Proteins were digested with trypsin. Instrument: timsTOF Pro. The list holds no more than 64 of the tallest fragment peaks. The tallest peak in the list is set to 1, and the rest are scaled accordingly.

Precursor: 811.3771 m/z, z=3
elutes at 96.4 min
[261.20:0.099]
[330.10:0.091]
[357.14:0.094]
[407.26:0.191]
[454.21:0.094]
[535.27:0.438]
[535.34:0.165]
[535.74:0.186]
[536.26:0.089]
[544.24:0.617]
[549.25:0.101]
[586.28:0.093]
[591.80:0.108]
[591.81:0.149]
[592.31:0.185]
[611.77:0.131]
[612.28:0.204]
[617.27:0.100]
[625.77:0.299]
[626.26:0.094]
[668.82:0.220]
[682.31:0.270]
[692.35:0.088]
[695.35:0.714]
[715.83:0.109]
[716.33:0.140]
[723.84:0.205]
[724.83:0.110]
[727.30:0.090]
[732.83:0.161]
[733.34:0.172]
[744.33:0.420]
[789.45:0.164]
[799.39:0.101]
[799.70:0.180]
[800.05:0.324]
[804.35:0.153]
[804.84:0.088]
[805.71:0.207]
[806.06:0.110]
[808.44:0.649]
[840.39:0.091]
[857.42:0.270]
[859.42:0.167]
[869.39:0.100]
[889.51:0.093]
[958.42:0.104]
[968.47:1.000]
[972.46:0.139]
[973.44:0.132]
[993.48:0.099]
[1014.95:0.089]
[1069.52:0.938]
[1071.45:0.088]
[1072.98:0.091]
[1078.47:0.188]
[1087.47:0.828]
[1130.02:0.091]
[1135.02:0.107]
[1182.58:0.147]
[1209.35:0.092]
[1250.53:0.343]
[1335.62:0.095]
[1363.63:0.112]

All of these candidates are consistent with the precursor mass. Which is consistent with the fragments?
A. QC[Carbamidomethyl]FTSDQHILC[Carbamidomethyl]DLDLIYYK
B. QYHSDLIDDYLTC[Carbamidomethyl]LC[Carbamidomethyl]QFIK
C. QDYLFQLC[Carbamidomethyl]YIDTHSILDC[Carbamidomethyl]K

B - QYHSDLIDDYLTC[Carbamidomethyl]LC[Carbamidomethyl]QFIK.

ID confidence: secure
Fragment assignments: 407.26 = y3, 695.35 = y5, 808.44 = y6, 968.47 = y7, 1069.52 = y8, 535.27 = y8++, 1182.58 = y9, 591.81 = y9++, 744.33 = b6, 857.42 = b7, 972.46 = b8, 1087.47 = b9, 544.24 = b9++, 1250.53 = b10, 625.77 = b10++, 1363.63 = b11, 682.31 = b11++, 732.83 = b12++, 869.39 = b14++, 993.48 = y16-H2O++, 727.30 = b6-NH3, 840.39 = b7-NH3, 723.84 = b12-H2O++, 804.35 = b13-NH3++, 1078.47 = b17-NH3++, 1135.02 = b18-NH3++, 1335.62 = a11, 805.71 = prec-NH3+++, 549.25 = internal-LC[Carbamidomethyl]QF